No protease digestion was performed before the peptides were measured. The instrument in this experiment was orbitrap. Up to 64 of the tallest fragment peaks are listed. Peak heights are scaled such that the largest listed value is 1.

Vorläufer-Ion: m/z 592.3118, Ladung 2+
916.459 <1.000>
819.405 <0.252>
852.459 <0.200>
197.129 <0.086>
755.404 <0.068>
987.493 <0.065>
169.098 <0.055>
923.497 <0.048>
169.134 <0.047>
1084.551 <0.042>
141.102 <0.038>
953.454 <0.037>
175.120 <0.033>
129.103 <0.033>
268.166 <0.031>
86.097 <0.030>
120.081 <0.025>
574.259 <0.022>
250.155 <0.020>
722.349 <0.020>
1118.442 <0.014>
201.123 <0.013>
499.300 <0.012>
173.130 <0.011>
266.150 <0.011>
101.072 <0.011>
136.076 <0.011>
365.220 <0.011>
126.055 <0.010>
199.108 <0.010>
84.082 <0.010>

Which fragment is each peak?
175.120 is y1 +R | 722.349 is y6 | 819.405 is y7 +P | 916.459 is y8 +P | 987.493 is y9 +A | 1084.551 is y10 +P | 197.129 is b2 +VP | 268.166 is b3 +A | 365.220 is b4 +P | 755.404 is y7-CH4SO | 852.459 is y8-CH4SO | 923.497 is y9-CH4SO | 250.155 is b3-H2O | 169.134 is a2 | 141.102 is int PA-CO | 169.098 is int PA | 173.130 is int SI-CO | 201.123 is int SI | 266.150 is int PAP | 86.097 is immonium L/I

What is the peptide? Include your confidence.
#1 VPAPPASIM[Oxidation]ER (prob. 99%)